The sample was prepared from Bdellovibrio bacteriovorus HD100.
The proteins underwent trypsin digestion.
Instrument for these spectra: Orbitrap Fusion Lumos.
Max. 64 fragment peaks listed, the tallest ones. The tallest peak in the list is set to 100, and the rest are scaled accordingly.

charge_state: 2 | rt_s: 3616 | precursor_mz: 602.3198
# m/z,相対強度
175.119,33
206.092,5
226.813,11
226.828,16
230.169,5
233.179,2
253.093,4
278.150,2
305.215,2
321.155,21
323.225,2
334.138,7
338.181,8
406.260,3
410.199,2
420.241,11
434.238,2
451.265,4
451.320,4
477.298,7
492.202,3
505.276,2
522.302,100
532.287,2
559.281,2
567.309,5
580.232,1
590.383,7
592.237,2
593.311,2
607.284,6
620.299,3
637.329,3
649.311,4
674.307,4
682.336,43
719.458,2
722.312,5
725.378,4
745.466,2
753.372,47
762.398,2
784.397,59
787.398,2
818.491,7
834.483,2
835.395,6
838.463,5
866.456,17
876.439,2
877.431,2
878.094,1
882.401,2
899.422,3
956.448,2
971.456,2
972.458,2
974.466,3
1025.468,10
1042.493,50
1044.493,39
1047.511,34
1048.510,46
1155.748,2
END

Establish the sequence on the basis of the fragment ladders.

The precursor ion at m/z 602.3198 carries charge 2+, so its neutral mass is 1202.625 Da.

y series, reading in from the C-terminus, initial value water plus a proton (19.018):
y1 175.119: +156.101 = R
y2 338.181: +163.062 = Y
y3 451.265: +113.084 = L/I
y4 522.302: +71.037 = A
y5 637.329: +115.027 = D
y6 784.397: +147.068 = F
From the final y ion to the whole peptide (MH+): 419.24 = D with the terminal +304.21

b series read N-terminus first; origin at a proton (1.007):
b1 420.241: +419.234 = D with the terminal +304.21
b2 567.309: +147.068 = F
b3 682.336: +115.027 = D
b4 753.372: +71.036 = A
b5 866.456: +113.084 = L/I
Last b ion to MH+ minus water: 319.17 = a gap, perhaps R + Y

The spectrum matches [TMTpro]-DFDAIYR, whose calculated mass is 1202.626 Da. Caveat: nothing in these steps tells L from I.

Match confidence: 0.99
Assignments: 522.302 (y4), 784.397 (y6), 753.372 (b4), 682.336 (b3), 175.119 (y1), 321.155 (y2-NH3), 866.456 (b5), 420.241 (b1), 338.181 (y2), 334.138 (internal FDA), 838.463 (a5), 567.309 (b2), 725.378 (a4), 451.265 (y3), 637.329 (y5), 620.299 (y5-NH3), 505.276 (y4-NH3), 305.215 (intact tag), 593.311 (precursor-H2O(2+)), 434.238 (y3-NH3)